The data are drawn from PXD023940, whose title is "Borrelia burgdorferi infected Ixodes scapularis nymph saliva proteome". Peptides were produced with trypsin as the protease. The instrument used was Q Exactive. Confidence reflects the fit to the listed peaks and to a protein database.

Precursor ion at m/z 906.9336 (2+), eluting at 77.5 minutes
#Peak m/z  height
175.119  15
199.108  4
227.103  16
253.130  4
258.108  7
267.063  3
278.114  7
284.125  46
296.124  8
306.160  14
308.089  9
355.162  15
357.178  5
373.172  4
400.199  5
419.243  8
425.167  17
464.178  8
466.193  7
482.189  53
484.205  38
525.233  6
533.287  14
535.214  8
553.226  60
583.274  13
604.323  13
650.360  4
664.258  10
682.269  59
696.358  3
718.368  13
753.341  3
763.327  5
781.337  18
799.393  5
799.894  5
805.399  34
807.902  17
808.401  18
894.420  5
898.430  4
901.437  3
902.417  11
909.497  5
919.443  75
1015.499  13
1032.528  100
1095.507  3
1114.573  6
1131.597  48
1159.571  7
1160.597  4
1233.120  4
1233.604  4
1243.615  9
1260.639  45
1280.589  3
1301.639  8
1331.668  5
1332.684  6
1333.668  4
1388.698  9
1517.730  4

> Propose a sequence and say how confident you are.
[Gln->pyro-Glu]-QSPEGAEVLNSNANLMR (prob. 0.99)

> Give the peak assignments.
1032.53 = y9; 919.44 = y8; 553.23 = b6; 682.27 = b7; 482.19 = b5; 1131.60 = y10; 284.13 = int PEG; 1260.64 = y11; 484.21 = int PEGAE; 805.40 = y7; 781.34 = b8; 808.40 = y15^2 13C; 425.17 = b4; 807.90 = y15^2; 227.10 = int PE; 175.12 = y1; 355.16 = int PEGA; 306.16 = y2; 533.29 = y4; 1015.50 = y9-NH3; 718.37 = y6; 604.32 = y5; 583.27 = int PEGAEV; 902.42 = y8-NH3; 664.26 = b7-H2O; 1243.62 = y11-NH3; 1388.70 = y13; 419.24 = y3; 296.12 = b3; 535.21 = b6-H2O; 464.18 = b5-H2O; 258.11 = int EGA; 278.11 = b3-H2O; 1114.57 = y10-NH3; 525.23 = a6; 799.89 = y15-NH3^2 13C; 894.42 = b9; 1331.67 = y12; 763.33 = b8-H2O; 799.39 = y15-NH3^2; 357.18 = int GAEV; 199.11 = int PE-CO; 1517.73 = y14; 753.34 = a8; 1095.51 = b11; 901.44 = y8-H2O; 1280.59 = b13

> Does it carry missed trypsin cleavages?
No, none.